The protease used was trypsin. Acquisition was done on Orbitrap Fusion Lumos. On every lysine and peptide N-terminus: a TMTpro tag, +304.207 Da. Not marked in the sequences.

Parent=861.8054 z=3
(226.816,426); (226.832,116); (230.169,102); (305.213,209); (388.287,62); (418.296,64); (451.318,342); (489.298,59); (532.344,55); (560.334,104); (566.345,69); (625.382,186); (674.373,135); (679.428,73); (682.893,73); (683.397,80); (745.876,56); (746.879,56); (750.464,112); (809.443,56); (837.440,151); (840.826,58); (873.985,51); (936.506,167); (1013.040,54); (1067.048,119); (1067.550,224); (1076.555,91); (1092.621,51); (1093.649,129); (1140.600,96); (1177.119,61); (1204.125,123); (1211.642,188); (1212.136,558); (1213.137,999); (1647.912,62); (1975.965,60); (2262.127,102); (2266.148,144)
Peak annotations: {"cleaved tag": 305.213, "y1": 451.318, "b2": 489.298, "a3": 532.344, "b3": 560.334, "y2": 566.345, "y8²⁺": 625.382, "b4": 674.373, "y3": 679.428, "y9²⁺": 682.893, "y9²⁺ iso1": 683.397, "b11²⁺": 745.876, "y4": 750.464, "a5": 809.443, "b5": 837.440, "y13²⁺": 873.985, "b6": 936.506, "b17²⁺": 1067.048, "b17²⁺ iso1": 1067.550, "y7": 1093.649}
Peptide: PSANYVGPEDRPFVALDK [99%]
PTMs: only the fixed ones
Monoisotopic mass: 2582.3990 Da
Backbone bonds with an ion: 12 of 17
Residues the ladder does not order: P1-S2, G7-E9, P12-V14